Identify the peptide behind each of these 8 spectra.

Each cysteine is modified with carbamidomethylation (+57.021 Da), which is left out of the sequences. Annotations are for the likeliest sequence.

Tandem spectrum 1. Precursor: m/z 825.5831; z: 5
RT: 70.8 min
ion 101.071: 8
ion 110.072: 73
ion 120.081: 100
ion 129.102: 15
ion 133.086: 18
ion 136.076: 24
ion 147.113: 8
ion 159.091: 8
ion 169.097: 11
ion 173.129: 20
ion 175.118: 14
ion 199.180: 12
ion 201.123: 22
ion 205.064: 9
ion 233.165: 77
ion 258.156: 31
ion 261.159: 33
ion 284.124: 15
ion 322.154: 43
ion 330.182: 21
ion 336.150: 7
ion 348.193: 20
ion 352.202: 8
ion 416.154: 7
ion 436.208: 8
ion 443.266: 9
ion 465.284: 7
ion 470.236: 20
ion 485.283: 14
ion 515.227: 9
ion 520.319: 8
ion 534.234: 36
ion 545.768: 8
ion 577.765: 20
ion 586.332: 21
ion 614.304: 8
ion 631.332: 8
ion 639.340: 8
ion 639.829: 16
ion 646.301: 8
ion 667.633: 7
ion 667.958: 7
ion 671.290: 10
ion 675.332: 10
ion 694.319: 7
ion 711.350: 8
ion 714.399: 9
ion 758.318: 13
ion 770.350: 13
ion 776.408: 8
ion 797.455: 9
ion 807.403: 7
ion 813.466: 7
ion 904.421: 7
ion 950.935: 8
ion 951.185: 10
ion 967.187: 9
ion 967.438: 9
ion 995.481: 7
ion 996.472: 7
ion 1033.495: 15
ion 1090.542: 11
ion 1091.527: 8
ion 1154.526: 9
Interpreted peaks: 110.072 (imm. H), 120.081 (imm. F), 136.076 (imm. Y), 159.091 (imm. W), 169.097 (int(PA)), 173.129 (int(LS-28)), 175.118 (y1), 201.123 (int(LS)), 233.165 (a2), 258.156 (y2-64), 261.159 (b2), 284.124 (int(PAD)), 322.154 (y2), 330.182 (b3-18), 336.150 (y5(2+)), 348.193 (b3), 416.154 (int(YDH)), 436.208 (y7(2+)), 443.266 (b4-18), 470.236 (y4-64), 515.227 (int(VYDH)), 534.234 (y4), 545.768 (y10-64(2+)), 577.765 (y10(2+)), 667.633 (y17(3+)), 671.290 (y5), 758.318 (y6), 1154.526 (y10)
Matches:
1. FLSIVYDHVINPGHWTEDM(ox)RDDALEPADLSHPDM(ox)R | very likely, 90%

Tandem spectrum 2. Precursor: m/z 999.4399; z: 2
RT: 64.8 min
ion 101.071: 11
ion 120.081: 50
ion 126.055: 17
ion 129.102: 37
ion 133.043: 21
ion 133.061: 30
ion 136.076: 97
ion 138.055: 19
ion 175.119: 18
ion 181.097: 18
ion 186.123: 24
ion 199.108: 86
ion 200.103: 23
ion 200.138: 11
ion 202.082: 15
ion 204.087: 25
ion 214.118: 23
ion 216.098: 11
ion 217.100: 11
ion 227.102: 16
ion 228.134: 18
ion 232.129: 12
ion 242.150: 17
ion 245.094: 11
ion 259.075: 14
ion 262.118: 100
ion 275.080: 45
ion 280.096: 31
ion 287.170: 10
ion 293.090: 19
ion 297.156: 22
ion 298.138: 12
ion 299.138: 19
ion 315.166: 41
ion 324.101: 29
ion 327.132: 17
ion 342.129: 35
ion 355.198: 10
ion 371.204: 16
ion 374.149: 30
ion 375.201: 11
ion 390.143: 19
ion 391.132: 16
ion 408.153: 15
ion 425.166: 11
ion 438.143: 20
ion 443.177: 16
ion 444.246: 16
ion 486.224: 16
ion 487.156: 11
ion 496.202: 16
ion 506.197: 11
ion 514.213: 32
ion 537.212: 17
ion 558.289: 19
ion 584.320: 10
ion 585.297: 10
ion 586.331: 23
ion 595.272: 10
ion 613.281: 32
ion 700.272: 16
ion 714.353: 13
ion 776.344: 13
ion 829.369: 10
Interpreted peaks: 101.071 (imm. Q), 120.081 (imm. F), 129.102 (y1-18), 245.094 (b2-17), 262.118 (b2), 371.204 (y3), 375.201 (b3), 486.224 (y4), 714.353 (y6), 829.369 (y7)
Matches:
1. FNIEDTSSFQDLDDHSK | very likely, 90%

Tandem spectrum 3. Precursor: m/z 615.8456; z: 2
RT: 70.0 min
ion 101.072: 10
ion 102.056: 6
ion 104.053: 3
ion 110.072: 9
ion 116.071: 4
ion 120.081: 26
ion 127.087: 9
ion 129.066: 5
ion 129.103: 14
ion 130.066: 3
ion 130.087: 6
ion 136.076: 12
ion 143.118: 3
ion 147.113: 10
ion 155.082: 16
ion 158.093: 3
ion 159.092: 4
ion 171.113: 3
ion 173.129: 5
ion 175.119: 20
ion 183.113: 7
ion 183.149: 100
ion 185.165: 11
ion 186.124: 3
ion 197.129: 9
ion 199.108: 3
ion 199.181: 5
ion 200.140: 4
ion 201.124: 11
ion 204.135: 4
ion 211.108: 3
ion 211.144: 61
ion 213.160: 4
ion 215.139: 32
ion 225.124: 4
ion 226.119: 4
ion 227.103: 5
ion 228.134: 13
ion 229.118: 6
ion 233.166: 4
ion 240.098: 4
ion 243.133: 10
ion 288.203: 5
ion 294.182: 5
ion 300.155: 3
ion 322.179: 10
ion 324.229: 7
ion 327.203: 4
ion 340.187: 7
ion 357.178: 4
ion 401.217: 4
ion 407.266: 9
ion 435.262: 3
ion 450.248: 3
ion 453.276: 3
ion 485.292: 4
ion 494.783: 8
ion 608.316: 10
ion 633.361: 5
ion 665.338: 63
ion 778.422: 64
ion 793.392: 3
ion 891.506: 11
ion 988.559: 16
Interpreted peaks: 101.072 (int(GA-28)), 102.056 (a1), 120.081 (imm. F), 129.066 (int(GA)), 143.118 (int(IG-28)), 158.093 (y1-17), 171.113 (int(IG)), 175.119 (y1), 183.149 (int(LP-28)), 211.144 (int(LP)), 215.139 (a2), 225.124 (b2-18), 228.134 (int(IGG)), 243.133 (b2), 322.179 (b3-18), 324.229 (int(LPI)), 340.187 (b3), 435.262 (b4-18), 450.248 (y4), 453.276 (b4), 494.783 (y10(2+)), 608.316 (y6), 665.338 (y7), 778.422 (y8), 891.506 (y9), 988.559 (y10)
Matches:
1. ELPIIGGTGAFR | near certain, 99%

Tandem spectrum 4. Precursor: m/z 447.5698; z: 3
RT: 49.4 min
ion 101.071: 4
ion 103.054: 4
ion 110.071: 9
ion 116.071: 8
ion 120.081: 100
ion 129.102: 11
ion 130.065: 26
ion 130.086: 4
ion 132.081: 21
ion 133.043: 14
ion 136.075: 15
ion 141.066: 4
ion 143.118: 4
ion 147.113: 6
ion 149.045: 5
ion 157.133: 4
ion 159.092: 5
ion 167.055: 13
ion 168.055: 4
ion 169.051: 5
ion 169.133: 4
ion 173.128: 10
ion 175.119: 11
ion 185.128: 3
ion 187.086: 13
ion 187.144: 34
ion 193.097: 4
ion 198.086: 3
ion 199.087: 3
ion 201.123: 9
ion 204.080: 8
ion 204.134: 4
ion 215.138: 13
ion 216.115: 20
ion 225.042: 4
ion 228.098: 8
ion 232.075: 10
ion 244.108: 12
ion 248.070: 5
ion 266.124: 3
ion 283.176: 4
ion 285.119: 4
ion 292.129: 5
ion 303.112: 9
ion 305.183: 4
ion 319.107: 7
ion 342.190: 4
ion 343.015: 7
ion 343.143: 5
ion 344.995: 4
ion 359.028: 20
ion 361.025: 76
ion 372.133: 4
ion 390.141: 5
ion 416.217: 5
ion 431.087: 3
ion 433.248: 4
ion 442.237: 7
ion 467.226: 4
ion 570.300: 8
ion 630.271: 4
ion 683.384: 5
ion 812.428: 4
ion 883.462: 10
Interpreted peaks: 101.071 (imm. Q), 110.071 (imm. H), 129.102 (y1-18), 130.086 (y1-17), 147.113 (y1), 159.092 (imm. W), 204.134 (y2), 216.115 (a2), 244.108 (b2), 305.183 (y3), 416.217 (y4-17), 442.237 (y8(2+)), 570.300 (y5), 683.384 (y6), 812.428 (y7), 883.462 (y8)
Matches:
1. GWTLAELHQTGK | near certain, 99%

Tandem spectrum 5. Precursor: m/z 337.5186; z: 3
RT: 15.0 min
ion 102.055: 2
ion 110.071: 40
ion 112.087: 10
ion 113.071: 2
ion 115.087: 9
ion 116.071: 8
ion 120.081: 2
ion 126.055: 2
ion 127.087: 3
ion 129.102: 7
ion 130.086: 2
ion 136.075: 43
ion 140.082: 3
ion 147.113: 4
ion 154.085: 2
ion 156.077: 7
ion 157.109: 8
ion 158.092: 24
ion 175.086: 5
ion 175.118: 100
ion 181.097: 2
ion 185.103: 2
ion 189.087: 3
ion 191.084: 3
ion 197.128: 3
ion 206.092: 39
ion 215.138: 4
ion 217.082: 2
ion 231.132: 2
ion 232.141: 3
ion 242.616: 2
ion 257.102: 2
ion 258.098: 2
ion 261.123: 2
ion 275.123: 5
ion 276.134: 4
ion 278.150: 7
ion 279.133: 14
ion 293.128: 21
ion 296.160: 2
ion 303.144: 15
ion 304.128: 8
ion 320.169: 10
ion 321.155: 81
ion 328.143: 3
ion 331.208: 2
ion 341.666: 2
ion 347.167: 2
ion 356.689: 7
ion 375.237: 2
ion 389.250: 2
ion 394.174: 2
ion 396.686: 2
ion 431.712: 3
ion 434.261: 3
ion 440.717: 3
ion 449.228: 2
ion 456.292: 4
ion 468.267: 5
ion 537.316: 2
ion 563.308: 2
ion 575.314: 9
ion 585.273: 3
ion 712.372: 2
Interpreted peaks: 102.055 (imm. E), 110.071 (imm. H), 112.087 (imm. R-17), 157.109 (y1-18), 158.092 (y1-17), 175.118 (y1), 356.689 (y6(2+)), 389.250 (y3), 440.717 (y8-17(2+)), 449.228 (y8(2+)), 575.314 (y5), 712.372 (y6)
Matches:
1. LANHGELTR | very likely, 95%

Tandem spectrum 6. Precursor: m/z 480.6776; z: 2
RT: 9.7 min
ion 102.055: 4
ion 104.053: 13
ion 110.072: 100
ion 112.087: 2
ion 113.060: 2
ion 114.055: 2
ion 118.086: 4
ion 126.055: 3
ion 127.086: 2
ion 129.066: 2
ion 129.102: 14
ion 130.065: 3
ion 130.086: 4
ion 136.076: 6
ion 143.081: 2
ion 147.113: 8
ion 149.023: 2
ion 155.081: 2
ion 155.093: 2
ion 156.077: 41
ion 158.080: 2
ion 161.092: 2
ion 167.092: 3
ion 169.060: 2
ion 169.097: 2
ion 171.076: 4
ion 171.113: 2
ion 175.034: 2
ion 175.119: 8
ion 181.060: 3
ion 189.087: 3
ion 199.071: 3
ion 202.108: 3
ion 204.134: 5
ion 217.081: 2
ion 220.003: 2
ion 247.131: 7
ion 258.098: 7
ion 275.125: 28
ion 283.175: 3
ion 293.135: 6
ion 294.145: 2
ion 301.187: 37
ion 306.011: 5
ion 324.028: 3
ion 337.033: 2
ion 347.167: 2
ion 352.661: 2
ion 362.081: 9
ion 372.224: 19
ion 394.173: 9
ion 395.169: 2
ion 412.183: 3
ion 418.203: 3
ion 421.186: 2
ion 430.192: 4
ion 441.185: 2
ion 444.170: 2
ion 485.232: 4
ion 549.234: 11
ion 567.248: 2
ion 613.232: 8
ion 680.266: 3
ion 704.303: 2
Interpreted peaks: 102.055 (a1), 104.053 (imm. M), 129.102 (y1-18), 130.086 (y1-17), 147.113 (y1), 189.087 (a2), 199.071 (b2-18), 217.081 (b2), 294.145 (y2), 441.185 (y3), 549.234 (y5-64), 613.232 (y5)
Matches:
1. ESMGDM(ox)M(ox)K | very likely, 90%

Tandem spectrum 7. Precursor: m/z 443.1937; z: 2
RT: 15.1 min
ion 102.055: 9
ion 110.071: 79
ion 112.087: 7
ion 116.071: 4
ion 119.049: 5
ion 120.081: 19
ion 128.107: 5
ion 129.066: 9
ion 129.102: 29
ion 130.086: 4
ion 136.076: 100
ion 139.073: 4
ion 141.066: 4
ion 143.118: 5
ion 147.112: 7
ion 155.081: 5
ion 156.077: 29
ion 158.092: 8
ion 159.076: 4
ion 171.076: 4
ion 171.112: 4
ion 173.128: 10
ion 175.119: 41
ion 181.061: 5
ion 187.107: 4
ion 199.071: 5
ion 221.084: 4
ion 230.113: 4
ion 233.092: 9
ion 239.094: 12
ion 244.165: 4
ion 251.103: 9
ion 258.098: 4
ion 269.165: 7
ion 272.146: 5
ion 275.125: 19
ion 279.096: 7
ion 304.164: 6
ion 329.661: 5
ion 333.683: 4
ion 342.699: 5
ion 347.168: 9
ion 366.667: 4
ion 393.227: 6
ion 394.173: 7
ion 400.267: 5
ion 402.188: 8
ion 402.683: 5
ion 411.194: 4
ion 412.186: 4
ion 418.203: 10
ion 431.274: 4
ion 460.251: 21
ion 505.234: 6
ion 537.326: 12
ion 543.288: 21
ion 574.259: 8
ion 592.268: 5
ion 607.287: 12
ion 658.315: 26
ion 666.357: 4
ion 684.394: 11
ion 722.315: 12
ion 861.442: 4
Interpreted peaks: 102.055 (imm. E), 112.087 (imm. R-17), 136.076 (imm. Y), 158.092 (y1-17), 175.119 (y1), 251.103 (a2), 279.096 (b2), 304.164 (y2), 411.194 (parent-64(2+)), 460.251 (y4), 543.288 (y5-64), 607.287 (y5), 658.315 (y6-64), 722.315 (y6)
Matches:
1. YDM(ox)GVER | near certain, 99%

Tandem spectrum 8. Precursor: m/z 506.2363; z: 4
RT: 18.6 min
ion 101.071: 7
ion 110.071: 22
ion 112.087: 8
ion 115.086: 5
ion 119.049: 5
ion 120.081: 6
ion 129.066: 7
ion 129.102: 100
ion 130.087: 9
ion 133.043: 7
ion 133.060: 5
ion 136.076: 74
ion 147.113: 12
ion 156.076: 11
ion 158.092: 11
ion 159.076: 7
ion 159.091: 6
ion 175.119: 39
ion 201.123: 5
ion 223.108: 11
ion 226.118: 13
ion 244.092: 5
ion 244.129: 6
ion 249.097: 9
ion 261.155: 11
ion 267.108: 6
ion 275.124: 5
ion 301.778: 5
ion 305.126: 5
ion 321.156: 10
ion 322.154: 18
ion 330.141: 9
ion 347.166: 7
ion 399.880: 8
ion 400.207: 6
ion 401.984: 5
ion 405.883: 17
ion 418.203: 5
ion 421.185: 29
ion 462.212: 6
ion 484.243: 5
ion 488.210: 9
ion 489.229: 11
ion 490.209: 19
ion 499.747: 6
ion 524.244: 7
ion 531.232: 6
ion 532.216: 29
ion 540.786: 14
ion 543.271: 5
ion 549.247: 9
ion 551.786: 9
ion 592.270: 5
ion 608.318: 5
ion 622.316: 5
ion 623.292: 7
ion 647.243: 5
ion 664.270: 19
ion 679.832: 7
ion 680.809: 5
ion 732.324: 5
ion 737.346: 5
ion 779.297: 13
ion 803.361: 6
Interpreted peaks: 101.071 (imm. Q), 110.071 (imm. H), 129.102 (y1-18), 130.087 (y1-17), 133.043 (imm. C(cam)), 136.076 (imm. Y), 147.113 (y1), 244.129 (y2-17), 261.155 (y2), 275.124 (y4(2+)), 421.185 (y3), 524.244 (int(KEEH)), 531.232 (y4-18), 532.216 (y4-17), 540.786 (b9(2+)), 549.247 (y4), 622.316 (b10(2+)), 647.243 (y5-17), 664.270 (y5), 679.832 (b11(2+)), 737.346 (b12(2+)), 779.297 (y6)
Matches:
1. IKEEHKDLSYDDQCNK | very likely, 90%

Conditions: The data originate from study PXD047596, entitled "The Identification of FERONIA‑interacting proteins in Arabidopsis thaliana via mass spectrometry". The sample under study is from Arabidopsis thaliana. The study aims to identify proteins that interact with the receptor-like kinase FERONIA in Arabidopsis thaliana. Proteins were immunoprecipitated from FER-GFP transgenic plants and compared with a GFP control pull-down by mass spectrometry. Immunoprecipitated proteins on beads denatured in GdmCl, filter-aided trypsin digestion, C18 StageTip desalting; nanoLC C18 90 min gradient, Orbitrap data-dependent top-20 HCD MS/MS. Peptides were generated by digestion with trypsin. Data were collected with HCD fragmentation on Q Exactive HF-X.